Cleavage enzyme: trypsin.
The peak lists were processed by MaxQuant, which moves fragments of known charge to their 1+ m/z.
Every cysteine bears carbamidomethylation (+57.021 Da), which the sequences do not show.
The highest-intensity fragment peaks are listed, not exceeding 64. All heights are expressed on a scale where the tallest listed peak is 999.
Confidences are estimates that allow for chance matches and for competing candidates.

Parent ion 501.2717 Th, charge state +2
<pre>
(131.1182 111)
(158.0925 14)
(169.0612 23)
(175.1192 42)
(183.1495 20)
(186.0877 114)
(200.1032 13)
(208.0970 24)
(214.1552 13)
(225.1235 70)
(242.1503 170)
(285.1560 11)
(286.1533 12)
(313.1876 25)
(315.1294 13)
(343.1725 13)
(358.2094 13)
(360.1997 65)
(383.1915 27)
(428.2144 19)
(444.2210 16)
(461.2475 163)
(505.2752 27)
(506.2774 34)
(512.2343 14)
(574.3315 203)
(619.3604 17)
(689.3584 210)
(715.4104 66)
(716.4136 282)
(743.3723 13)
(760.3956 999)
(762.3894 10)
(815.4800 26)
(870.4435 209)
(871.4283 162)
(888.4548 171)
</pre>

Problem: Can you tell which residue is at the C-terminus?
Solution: Arginine, R.

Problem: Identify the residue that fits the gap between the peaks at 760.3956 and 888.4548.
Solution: Gap: 128.0592 | Match: glutamine (Q) | Residue mass: 128.0586

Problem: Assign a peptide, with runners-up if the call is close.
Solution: IQADITGQR, high, 99%

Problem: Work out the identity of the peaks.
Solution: 760.3956 (y7) | 689.3584 (y6) | 870.4435 (y8-H2O) | 574.3315 (y5) | 888.4548 (y8) | 242.1503 (b2) | 461.2475 (y4) | 871.4283 (y8-NH3) | 186.0877 (internal GQ) | 225.1235 (b2-NH3) | 360.1997 (y3) | 175.1192 (y1) | 313.1876 (b3) | 428.2144 (b4) | 444.2210 (y4-NH3) | 158.0925 (y1-NH3) | 743.3723 (y7-NH3) | 315.1294 (internal QAD) | 343.1725 (y3-NH3) | 214.1552 (a2) | 200.1032 (internal QA) | 286.1533 (y2-NH3)